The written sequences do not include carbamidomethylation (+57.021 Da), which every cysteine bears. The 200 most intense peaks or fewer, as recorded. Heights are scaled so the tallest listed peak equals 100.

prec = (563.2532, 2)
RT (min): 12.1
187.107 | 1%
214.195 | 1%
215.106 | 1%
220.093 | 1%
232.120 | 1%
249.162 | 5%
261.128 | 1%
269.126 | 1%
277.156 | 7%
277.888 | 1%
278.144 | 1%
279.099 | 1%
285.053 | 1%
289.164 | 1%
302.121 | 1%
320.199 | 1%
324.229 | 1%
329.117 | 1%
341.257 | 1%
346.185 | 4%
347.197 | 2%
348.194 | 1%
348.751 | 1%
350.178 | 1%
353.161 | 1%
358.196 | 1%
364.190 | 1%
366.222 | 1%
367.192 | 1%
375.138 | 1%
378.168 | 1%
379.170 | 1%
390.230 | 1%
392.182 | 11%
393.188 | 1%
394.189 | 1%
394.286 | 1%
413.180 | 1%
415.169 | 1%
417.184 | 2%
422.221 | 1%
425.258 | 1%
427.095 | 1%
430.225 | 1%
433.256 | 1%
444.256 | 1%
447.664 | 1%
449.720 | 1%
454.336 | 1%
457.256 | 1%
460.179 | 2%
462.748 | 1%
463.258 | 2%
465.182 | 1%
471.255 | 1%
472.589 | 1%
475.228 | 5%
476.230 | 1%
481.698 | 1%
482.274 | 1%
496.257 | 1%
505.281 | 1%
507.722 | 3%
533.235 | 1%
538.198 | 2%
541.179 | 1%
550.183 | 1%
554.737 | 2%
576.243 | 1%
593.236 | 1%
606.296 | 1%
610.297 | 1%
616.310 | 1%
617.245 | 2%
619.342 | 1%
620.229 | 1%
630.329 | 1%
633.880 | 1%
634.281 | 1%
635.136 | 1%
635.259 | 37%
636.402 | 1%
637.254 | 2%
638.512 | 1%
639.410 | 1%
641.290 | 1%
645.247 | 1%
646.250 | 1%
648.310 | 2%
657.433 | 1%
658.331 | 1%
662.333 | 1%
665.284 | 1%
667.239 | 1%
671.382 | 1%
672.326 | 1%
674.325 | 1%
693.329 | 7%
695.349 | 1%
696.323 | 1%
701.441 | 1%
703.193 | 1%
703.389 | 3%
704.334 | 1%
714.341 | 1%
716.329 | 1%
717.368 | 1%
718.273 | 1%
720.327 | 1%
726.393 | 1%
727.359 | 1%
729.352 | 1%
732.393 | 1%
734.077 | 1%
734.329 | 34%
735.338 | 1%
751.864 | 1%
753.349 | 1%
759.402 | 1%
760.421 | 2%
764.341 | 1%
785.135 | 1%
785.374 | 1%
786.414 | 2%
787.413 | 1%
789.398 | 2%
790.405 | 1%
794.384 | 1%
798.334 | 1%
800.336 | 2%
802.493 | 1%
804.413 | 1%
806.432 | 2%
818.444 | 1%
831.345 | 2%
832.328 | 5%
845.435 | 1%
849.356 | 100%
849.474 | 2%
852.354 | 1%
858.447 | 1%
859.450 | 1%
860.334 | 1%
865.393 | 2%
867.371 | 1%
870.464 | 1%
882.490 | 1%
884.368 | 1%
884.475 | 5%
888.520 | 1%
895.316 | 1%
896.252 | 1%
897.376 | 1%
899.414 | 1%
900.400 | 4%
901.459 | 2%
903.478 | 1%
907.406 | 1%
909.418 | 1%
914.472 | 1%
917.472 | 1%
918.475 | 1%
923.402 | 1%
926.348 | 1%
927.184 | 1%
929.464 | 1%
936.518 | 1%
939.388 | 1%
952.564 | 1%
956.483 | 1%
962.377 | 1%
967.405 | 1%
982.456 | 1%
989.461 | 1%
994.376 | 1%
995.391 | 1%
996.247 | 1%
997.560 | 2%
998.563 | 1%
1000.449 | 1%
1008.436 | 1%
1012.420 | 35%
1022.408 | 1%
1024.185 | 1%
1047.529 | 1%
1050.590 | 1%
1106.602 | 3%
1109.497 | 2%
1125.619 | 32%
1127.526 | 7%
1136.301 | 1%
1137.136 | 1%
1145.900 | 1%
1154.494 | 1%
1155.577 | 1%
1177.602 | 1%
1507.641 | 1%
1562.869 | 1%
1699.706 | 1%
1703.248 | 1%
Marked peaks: 289.164 [y2] | 346.185 [y3] | 475.228 [y4] | 635.259 [y5] | 734.329 [y6] | 849.356 [y7] | 1012.420 [y8] | 277.156 [b2] | 392.182 [b3] | 617.245 [y5-18] | 831.345 [y7-18] | 832.328 [y7-17] | 995.391 [y8-17] | 249.162 [a2] | 364.190 [a3] | 554.737 [precursor-17^2+] | 279.099 [internal YD] | 375.138 [internal DVC] | 378.168 [internal YDV] | 538.198 [internal YDVC] | 379.170 [internal YDV 13C] | 393.188 [b3 13C] | 394.189 [b3 13C2] | 476.230 [y4 13C] | 735.338 [y6 13C]
Likeliest peptide: LYDVCEGNR (99%)
Mods: only the fixed ones | Molecular formula: C46H72N14O17S | Mass error: -0.2 ppm | Matched intensity: 58% | Bond coverage: 7 of 8 | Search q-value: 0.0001 | Precursor neutral mass: 1124.492 Da

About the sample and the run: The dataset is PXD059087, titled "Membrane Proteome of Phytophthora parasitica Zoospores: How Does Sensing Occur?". In terms of species, the sample is from Phytophthora nicotianae. Sample details: material: zoospore flagella membrane fraction; time: zoospore stage; medium: V8 liquid medium, then 2% water agar for 7 days, zoospores released in water; extract: membrane-enriched (Mem-PER), SDS-PAGE gel band in-gel tryptic digest. Peptides were produced with trypsin as the protease. Instrument = timsTOF Pro.